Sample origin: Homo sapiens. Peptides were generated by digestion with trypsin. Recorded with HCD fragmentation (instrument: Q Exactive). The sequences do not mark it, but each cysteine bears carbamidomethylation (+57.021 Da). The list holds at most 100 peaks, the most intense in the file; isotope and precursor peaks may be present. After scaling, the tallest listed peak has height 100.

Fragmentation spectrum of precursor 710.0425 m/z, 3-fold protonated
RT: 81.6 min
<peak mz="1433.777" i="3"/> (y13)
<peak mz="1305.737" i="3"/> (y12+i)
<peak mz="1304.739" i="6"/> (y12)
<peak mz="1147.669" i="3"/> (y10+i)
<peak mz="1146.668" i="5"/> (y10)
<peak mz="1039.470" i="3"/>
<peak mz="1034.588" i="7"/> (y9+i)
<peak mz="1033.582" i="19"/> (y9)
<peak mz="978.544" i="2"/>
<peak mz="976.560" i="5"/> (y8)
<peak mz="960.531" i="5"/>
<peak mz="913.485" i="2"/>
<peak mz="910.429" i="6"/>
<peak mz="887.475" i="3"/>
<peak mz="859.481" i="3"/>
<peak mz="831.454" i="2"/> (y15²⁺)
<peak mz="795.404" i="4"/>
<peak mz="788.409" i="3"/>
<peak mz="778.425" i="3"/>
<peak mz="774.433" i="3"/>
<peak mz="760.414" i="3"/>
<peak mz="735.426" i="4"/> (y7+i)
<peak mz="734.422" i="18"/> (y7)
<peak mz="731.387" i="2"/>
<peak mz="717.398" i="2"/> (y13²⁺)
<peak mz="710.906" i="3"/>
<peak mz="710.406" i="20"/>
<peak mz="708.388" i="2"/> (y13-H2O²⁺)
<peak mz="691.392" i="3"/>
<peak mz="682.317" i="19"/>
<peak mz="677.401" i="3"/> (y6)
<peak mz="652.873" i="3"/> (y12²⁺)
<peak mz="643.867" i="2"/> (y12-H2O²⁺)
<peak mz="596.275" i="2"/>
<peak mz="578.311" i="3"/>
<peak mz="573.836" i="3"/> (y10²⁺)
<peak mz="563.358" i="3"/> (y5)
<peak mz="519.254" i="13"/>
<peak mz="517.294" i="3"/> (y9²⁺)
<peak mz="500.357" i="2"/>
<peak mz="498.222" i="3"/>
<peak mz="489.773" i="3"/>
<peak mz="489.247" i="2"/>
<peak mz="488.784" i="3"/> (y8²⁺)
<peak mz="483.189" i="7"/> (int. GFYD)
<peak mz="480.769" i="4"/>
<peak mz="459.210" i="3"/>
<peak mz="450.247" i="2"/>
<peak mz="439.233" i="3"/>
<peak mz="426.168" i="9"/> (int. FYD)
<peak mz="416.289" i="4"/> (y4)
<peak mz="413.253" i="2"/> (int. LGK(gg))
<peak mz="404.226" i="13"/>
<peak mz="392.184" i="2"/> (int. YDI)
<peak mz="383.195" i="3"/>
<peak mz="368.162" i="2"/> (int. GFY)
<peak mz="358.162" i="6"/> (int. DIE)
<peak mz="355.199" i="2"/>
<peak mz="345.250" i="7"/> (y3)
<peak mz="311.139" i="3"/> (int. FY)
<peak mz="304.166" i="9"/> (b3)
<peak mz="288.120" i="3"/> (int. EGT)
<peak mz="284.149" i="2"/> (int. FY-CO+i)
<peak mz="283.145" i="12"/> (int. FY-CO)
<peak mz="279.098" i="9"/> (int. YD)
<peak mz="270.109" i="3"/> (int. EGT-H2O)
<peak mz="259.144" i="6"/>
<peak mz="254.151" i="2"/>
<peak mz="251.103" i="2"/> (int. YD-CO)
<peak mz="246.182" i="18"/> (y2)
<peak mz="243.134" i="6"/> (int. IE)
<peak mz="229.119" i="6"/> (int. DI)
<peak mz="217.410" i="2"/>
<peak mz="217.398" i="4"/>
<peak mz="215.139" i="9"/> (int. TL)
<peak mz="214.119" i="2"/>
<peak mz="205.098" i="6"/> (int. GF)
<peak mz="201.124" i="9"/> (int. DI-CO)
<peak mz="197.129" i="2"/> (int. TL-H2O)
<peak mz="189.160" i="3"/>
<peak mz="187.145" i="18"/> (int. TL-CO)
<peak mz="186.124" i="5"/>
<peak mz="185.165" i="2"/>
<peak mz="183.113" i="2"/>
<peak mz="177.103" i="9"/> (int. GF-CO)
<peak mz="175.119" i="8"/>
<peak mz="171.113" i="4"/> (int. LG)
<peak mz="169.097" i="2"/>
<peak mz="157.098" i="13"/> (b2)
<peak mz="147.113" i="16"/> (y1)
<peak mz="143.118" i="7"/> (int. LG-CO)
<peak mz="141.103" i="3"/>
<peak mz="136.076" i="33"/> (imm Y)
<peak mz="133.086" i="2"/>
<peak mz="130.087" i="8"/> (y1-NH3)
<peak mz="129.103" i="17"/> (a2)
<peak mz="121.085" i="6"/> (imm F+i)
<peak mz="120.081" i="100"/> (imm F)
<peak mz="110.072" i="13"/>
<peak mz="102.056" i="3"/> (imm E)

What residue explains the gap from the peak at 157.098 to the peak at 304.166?
The step is 147.068; phenylalanine (F) has residue mass 147.068 and matches it.

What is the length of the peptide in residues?
The peptide is 19 residues long.

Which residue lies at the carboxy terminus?
K, that is, lysine.

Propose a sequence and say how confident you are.
VGFYDIEGTLGK(gg)GNFAVVK, 99%

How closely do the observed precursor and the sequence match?
The calculated m/z equals 710.0406; accordingly, the error equals +2.6 ppm.